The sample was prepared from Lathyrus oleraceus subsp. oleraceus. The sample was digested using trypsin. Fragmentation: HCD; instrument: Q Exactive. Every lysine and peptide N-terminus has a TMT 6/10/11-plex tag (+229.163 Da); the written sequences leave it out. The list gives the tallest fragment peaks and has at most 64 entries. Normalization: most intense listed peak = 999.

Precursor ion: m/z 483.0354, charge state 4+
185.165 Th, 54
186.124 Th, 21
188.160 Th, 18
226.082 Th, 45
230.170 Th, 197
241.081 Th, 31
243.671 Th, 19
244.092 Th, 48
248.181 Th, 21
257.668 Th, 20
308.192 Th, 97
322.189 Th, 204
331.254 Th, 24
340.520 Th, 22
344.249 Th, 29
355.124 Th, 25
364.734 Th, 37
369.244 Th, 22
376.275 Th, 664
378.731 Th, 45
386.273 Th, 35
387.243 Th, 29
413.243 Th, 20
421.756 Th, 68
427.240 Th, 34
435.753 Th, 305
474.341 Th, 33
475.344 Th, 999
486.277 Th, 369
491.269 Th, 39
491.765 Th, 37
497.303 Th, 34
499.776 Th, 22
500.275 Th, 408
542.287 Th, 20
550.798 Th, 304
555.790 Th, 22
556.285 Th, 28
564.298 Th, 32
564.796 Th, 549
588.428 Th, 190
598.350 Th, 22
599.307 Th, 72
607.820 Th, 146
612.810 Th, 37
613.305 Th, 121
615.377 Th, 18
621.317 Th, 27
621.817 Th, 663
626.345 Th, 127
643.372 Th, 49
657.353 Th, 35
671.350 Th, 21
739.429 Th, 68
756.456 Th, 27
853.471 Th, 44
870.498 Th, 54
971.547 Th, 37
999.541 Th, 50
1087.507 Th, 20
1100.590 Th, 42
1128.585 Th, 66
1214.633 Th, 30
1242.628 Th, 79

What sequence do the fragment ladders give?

The precursor's neutral mass is 1928.112 Da, given m/z 483.0354 and charge 4+.

For the y series, read from the C-terminus and start from water plus a proton (19.018):
y1 376.275: +357.257 = K(+229.16)
y2 475.344: +99.069 = V
y3 588.428: +113.084 = L/I
From the last y ion up to MH+: 1340.69 = a gap, not read here

With a proton (1.007) as the starting point, the b ladder from the N-terminus reads:
b1 386.273: +385.266 = R with the terminal +229.16
b3 643.372: +257.099 = possibly A + W, or E + Q (order not shown)
b4 756.456: +113.084 = L/I
b5 870.498: +114.042 = N
b6 999.541: +129.043 = E
b7 1128.585: +129.044 = E
b8 1242.628: +114.043 = N

Given the precursor mass, the b ion at 1242.628 and the y ion at 588.428 break bonds that are 99.07 apart: V

So far the sequence reads R[gap 257.099]LNEENVLVK, with masses in place of the unread parts. I and L are not distinguished.

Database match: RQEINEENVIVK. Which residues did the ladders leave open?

Gap 257.099 -> QE (257.101)
The whole peptide comes to 1928.110 Da, against 1928.112 measured.

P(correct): 0.99
Peaks accounted for:
| m/z | ion |
|---|---|
| 226.082 | int. NE-H2O |
| 230.170 | cleaved tag |
| 244.092 | int. NE |
| 257.668 | b2++ |
| 322.189 | b3++ |
| 344.249 | y4++ |
| 376.275 | y1 |
| 378.731 | b4++ |
| 386.273 | b1 |
| 427.240 | b5-NH3++ |
| 435.753 | b5++ |
| 475.344 | y2 |
| 491.269 | b6-H2O++ |
| 491.765 | b6-NH3++ |
| 497.303 | b2-NH3 |
| 500.275 | b6++ |
| 555.790 | b7-H2O++ |
| 556.285 | b7-NH3++ |
| 564.796 | b7++ |
| 588.428 | y3 |
| 612.810 | b8-H2O++ |
| 613.305 | b8-NH3++ |
| 615.377 | a3 |
| 621.817 | b8++ |
| 626.345 | b3-NH3 |
| 643.372 | b3 |
| 671.350 | b9++ |
| 739.429 | b4-NH3 |
| 756.456 | b4 |
| 853.471 | b5-NH3 |
| 870.498 | b5 |
| 971.547 | a6 |
| 999.541 | b6 |
| 1100.590 | a7 |
| 1128.585 | b7 |
| 1214.633 | a8 |
| 1242.628 | b8 |